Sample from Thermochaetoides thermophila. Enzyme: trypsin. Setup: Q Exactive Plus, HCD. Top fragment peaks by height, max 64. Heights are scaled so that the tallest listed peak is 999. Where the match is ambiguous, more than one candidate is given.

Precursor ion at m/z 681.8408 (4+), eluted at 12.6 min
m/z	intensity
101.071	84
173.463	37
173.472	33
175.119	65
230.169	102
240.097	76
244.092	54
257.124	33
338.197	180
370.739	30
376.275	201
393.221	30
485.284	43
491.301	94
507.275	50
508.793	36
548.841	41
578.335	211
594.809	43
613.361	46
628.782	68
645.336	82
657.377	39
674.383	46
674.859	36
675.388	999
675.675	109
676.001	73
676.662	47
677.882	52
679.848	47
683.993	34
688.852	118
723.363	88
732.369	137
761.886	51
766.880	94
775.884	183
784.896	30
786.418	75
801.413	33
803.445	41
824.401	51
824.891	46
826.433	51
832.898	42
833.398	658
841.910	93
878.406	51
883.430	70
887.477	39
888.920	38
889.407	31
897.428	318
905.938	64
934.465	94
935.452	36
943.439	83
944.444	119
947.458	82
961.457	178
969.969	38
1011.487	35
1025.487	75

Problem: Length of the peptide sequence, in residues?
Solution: Length: 20 residues.

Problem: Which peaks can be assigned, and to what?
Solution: 376.275 [y1 +K[TMT6plex]], 491.301 [y2 +D], 578.335 [y3 +S], 675.388 [y4 +P], 338.197 [y4++], 803.445 [y5 +Q], 683.993 [y16+++], 507.275 [b2 +[TMT6plex]-NY], 594.809 [b8++], 645.336 [b9++ +T], 688.852 [b10++ +S], 732.369 [b11++ +S], 775.884 [b12++ +S], 833.398 [b13++ +D], 897.428 [b14++ +Q], 961.457 [b15++ +Q], 1025.487 [b16++ +Q], 657.377 [y4-H2O], 786.418 [y5-NH3], 393.221 [y5-H2O++], 679.848 [b10-H2O++], 723.363 [b11-H2O++], 766.880 [b12-H2O++], 824.401 [b13-H2O++], 824.891 [b13-NH3++], 888.920 [b14-NH3++], 244.092 [int(DQ)], 257.124 [int(QQ)], 101.071 [immonium Q], 230.169 [tag ion]

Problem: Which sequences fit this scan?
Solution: [TMT6plex]-NYAPIRDETSSSDQQQPSDK[TMT6plex], high